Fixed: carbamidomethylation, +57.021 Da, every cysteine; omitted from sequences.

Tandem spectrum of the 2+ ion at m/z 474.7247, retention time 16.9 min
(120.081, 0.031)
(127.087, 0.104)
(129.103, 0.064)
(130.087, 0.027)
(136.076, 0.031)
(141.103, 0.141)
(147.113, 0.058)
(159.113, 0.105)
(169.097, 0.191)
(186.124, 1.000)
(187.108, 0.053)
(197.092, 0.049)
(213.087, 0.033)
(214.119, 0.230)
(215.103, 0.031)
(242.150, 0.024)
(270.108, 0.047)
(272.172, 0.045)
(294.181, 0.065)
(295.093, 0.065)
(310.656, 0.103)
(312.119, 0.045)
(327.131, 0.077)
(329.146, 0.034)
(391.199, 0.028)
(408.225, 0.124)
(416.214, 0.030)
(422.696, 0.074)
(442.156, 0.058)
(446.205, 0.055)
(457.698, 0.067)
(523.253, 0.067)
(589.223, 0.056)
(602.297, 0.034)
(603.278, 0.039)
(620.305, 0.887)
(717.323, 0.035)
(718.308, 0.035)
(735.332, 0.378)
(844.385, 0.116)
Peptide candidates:
1. NVDPDNFK: 99%
Mods: none
Calculated monoisotopic mass: 947.4349 Da
Precursor error: -0.0 ppm
Explained intensity: 76%
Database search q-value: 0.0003
Protein: Hemoglobin, beta adult 2 (hbba2, Q6ZM12)
Protein's organism: Danio rerio
Observed mass: 947.435 Da
Cleavage: one end was not made by the enzyme
Order not shown by the fragments: N1-V2
Peaks accounted for: {"imm. F": 120.081, "y1-H2O": 129.103, "y1-NH3": 130.087, "y1": 147.113, "a2": 186.124, "int VD-CO": 187.108, "b2-NH3": 197.092, "int DP": 213.087, "b2": 214.119, "int VD": 215.103, "y2": 294.181, "y5++": 310.656, "b3-NH3": 312.119, "int PDN": 327.131, "b3": 329.146, "y3-NH3": 391.199, "y3": 408.225, "int DPDN": 442.156, "y4": 523.253, "y5-H2O": 602.297, "y5-NH3": 603.278, "y5": 620.305, "y6-H2O": 717.323, "y6-NH3": 718.308, "y6": 735.332}

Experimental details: Sample: Danio rerio. The sample: material: gastrointestinal tract. Proteolysis was carried out with trypsin. Fragmentation was carried out by HCD, with Q Exactive HF as the instrument.